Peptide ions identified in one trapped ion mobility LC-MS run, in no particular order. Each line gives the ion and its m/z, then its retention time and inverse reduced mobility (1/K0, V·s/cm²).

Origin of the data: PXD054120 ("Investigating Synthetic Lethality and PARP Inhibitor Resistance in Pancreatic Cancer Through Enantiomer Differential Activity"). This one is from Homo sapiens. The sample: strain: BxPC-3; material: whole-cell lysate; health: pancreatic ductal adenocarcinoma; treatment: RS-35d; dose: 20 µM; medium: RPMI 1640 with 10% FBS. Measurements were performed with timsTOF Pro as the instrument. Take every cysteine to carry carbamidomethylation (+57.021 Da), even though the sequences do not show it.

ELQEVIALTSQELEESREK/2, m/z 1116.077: 43.3 min, 1/K0 1.317
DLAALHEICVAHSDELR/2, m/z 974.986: 34.4 min, 1/K0 1.191
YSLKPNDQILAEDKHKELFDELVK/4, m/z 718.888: 35.9 min, 1/K0 0.951
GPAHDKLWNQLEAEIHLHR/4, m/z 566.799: 34.7 min, 1/K0 0.815
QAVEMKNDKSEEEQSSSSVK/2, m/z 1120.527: 13.4 min, 1/K0 1.166
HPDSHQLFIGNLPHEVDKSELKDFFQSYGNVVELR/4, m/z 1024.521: 47.3 min, 1/K0 1.135
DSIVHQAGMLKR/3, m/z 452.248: 20.4 min, 1/K0 0.757
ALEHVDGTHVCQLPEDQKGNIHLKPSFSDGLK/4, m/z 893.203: 29.5 min, 1/K0 1.070
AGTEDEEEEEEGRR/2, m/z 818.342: 12.1 min, 1/K0 1.046
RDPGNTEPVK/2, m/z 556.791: 7.8 min, 1/K0 0.866
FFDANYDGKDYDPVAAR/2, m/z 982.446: 33.2 min, 1/K0 1.154
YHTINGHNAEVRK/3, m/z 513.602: 7.6 min, 1/K0 0.800
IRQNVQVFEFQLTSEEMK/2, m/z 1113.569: 39.9 min, 1/K0 1.230
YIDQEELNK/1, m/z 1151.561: 20.3 min, 1/K0 1.091